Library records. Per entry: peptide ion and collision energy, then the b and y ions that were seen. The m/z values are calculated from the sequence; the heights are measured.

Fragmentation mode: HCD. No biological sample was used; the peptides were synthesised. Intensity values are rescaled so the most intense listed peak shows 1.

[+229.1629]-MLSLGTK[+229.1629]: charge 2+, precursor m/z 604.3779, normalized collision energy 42
[361.21,1.000] b1
[376.28,0.400] y1
[474.29,0.480] b2
[477.32,0.190] y2
[534.34,0.630] y3
[561.33,0.590] b3
[647.43,0.250] y4
[674.41,0.190] b4
[731.43,0.170] b5
[734.46,0.390] y5
[832.48,0.080] b6
[847.55,0.240] y6

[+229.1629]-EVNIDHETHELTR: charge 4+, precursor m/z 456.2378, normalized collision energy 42
[175.12,0.343] y1
[276.17,0.192] y2
[328.18,0.110] y5++
[341.51,0.027] y8+++
[359.21,1.000] b1
[378.70,0.027] y6++
[389.25,0.370] y3
[458.28,0.575] b2
[469.25,0.096] b6++
[511.75,0.082] y8++
[518.29,0.356] y4
[533.77,0.041] b7++
[569.27,0.041] y9++
[572.32,0.575] b3
[584.30,0.014] b8++
[655.35,0.151] y5
[685.41,0.041] b4
[756.40,0.219] y6
[800.44,0.178] b5
[885.44,0.151] y7
[1022.50,0.014] y8

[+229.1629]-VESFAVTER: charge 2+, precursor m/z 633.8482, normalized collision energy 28
[175.12,1.000] y1
[304.16,0.060] y2
[329.24,0.370] b1
[405.21,0.060] y3
[458.28,0.300] b2
[504.28,0.040] y4
[545.31,0.100] b3
[575.31,0.080] y5
[692.38,0.190] b4
[722.38,0.070] y6
[763.42,0.520] b5
[809.42,0.290] y7
[862.49,0.490] b6
[938.46,0.370] y8
[963.53,0.150] b7
[1092.58,0.230] b8

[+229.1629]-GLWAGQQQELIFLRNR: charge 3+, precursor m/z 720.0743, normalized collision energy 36
[175.12,1.000] y1
[287.19,0.167] b1
[289.16,0.167] y2
[400.28,0.667] b2
[466.30,0.500] y7++
[558.35,0.167] y4
[586.36,0.833] b3
[657.39,1.000] b4
[705.42,0.500] y5
[751.42,0.167] y12++
[786.93,0.167] y13++
[818.50,0.167] y6
[842.47,0.667] b6
[879.97,0.500] y14++
[931.58,0.167] y7
[935.53,0.167] b14++
[936.52,0.333] y15++
[970.53,0.667] b7
[992.55,0.667] b15++
[1227.63,0.167] b9

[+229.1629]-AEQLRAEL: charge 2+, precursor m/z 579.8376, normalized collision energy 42
[132.10,0.140] y1
[261.14,0.010] y2
[301.21,0.500] b1
[332.18,0.010] y3
[365.22,0.070] y6++
[414.25,0.400] b5++
[430.25,0.550] b2
[449.77,0.050] b6++
[488.28,0.120] y4
[514.29,0.160] b7++
[558.31,1.000] b3
[601.37,0.070] y5
[671.39,0.270] b4
[729.43,0.150] y6
[858.47,0.110] y7

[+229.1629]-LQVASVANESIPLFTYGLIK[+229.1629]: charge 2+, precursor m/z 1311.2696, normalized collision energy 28
[343.25,0.100] b1
[376.28,0.400] y1
[471.31,0.130] b2
[489.36,0.090] y2
[570.38,0.230] b3
[602.44,0.060] y3
[641.42,0.190] b4
[659.47,0.170] y4
[728.45,0.140] b5
[822.53,0.110] y5
[827.52,0.300] b6
[898.56,0.210] b7
[923.58,0.130] y6
[1012.60,0.080] b8
[1070.64,0.070] y7
[1141.64,0.170] b9
[1228.67,0.200] b10
[1280.78,1.000] y9
[1341.76,0.690] b11
[1393.87,0.090] y10
[1480.90,0.160] y11
[1723.98,0.080] y13
[1795.02,0.080] y14

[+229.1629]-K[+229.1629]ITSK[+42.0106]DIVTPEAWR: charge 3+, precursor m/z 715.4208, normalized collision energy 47
[175.12,0.970] y1
[294.22,0.330] b1++
[329.67,0.030] y5++
[350.76,0.100] b2++
[361.20,0.120] y2
[401.28,0.200] b3++
[432.24,0.440] y3
[444.80,0.080] b4++
[529.85,0.140] b5++
[561.28,0.080] y4
[587.37,1.000] b6++
[643.91,0.080] b7++
[658.33,0.290] y5
[700.51,0.050] b2
[759.38,0.110] y6
[801.56,0.040] b3
[858.45,0.090] y7
[888.59,0.030] b4
[971.53,0.080] y8
[1086.56,0.020] y9
[1173.72,0.070] b6

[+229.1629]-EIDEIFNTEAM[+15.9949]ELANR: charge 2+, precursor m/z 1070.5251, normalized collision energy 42
[175.12,0.340] y1
[289.16,0.060] y2
[359.21,0.860] b1
[360.20,0.130] y3
[472.30,0.230] b2
[473.28,0.320] y4
[587.32,1.000] b3
[602.33,0.120] y5
[716.37,0.830] b4
[829.45,0.450] b5
[976.52,0.220] b6
[1090.56,0.120] b7
[1191.61,0.040] b8
[1320.65,0.030] b9

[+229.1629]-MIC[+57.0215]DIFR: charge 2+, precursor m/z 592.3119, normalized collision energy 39
[175.12,0.560] y1
[322.19,0.070] y2
[361.21,0.290] b1
[435.27,0.710] y3
[474.29,0.190] b2
[550.30,0.040] y4
[634.33,0.080] b3
[710.33,0.070] y5
[749.35,1.000] b4
[823.41,0.130] y6
[862.44,0.170] b5

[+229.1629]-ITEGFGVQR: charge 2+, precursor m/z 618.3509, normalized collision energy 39
[175.12,1.000] y1
[303.18,0.110] y2
[343.25,0.580] b1
[402.25,0.030] y3
[444.30,0.170] b2
[459.27,0.110] y4
[573.34,0.310] b3
[606.34,0.070] y5
[630.37,0.520] b4
[663.36,0.640] y6
[777.43,0.290] b5
[792.40,0.150] y7
[834.46,0.960] b6
[893.45,0.680] y8
[933.52,0.280] b7
[1061.58,0.200] b8

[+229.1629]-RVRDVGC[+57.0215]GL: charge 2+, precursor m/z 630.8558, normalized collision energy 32
[189.12,0.020] y2
[349.15,0.070] y3
[378.74,1.000] b4++
[386.27,0.110] b1
[406.18,0.040] y4
[428.27,0.090] b5++
[456.78,0.050] b6++
[485.34,0.030] b2
[505.24,0.230] y5
[536.80,0.040] b7++
[565.31,0.200] b8++
[620.27,0.060] y6
[641.44,0.110] b3
[756.47,0.240] b4
[776.37,0.020] y7
[875.44,0.120] y8

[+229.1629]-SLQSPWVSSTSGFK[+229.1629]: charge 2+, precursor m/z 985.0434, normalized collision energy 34
[317.20,0.450] b1
[376.28,0.490] y1
[430.29,0.480] b2
[523.34,0.160] y2
[558.34,1.000] b3
[580.37,0.270] y3
[645.38,0.890] b4
[662.86,0.060] y10++
[667.40,0.290] y4
[742.43,0.020] b5
[768.45,0.150] y5
[855.48,0.260] y6
[928.51,0.270] b6
[942.51,0.720] y7
[1027.58,0.270] b7
[1041.58,0.220] y8
[1114.61,0.090] b8
[1201.64,0.030] b9
[1227.66,0.060] y9
[1302.69,0.020] b10
[1324.71,0.450] y10
[1389.72,0.020] b11
[1411.74,0.170] y11
[1446.74,0.020] b12
[1539.80,0.060] y12
[1593.81,0.020] b13

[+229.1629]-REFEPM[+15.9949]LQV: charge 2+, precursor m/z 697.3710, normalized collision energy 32
[118.09,0.022] y1
[246.14,0.176] y2
[359.23,0.066] y3
[386.27,0.066] b1
[396.22,0.132] b4++
[444.74,0.132] b5++
[515.31,0.077] b2
[518.26,0.637] b6++
[574.80,0.450] b7++
[603.32,0.187] y5
[638.83,1.000] b8++
[662.38,0.066] b3
[791.42,0.561] b4
[1035.51,0.121] b6
[1148.60,0.132] b7

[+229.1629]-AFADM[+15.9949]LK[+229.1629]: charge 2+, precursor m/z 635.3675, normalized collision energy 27
[301.21,0.450] b1
[376.28,0.290] y1
[448.28,0.220] b2
[485.27,0.030] y6++
[489.36,0.100] y2
[519.31,0.210] b3
[634.34,1.000] b4
[636.40,0.490] y3
[751.42,0.080] y4
[781.38,0.050] b5
[822.46,0.120] y5
[894.46,0.060] b6
[969.53,0.160] y6